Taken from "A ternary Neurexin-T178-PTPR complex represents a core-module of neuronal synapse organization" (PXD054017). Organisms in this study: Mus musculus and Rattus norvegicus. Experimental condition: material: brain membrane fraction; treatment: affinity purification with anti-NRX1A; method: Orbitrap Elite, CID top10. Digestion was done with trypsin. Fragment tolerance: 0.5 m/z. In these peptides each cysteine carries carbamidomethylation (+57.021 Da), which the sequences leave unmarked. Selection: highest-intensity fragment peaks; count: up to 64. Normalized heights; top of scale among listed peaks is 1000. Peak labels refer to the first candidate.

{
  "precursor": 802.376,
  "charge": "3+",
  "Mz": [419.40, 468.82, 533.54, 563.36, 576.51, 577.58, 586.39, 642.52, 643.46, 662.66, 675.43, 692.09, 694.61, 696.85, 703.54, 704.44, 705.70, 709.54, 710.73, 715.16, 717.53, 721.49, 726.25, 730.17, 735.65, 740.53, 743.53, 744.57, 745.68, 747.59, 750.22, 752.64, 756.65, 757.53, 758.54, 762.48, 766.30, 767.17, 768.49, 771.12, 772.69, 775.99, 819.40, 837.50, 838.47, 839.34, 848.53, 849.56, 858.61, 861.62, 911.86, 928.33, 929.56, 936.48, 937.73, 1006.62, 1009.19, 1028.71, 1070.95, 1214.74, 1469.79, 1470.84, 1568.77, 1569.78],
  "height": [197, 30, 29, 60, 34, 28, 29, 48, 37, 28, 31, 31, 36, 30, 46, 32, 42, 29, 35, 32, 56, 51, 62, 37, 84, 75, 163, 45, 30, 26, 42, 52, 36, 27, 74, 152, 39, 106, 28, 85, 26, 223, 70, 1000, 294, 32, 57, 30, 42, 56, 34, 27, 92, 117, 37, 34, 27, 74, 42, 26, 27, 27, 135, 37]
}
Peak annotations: 419.40 = y8++, 586.39 = y5, 735.65 = b13++, 740.53 = y7, 775.99 = b14-H2O++, 837.50 = y8, 838.47 = y8 isotope, 848.53 = b7, 849.56 = b7 isotope, 936.48 = y9, 1006.62 = b9, 1469.79 = b13, 1470.84 = y14, 1568.77 = b14, 1569.78 = b14 isotope
First choice: SHLM[+15.9949]SLYSACSSEVPPGPVDQK
Match confidence: strong, 90%
Mods: oxidation on M4 | Elemental formula: C102H161N27O36S2 | Monoisotopic mass: 2404.1039 Da | Explained intensity: 50% | Observed mass: 2404.106 Da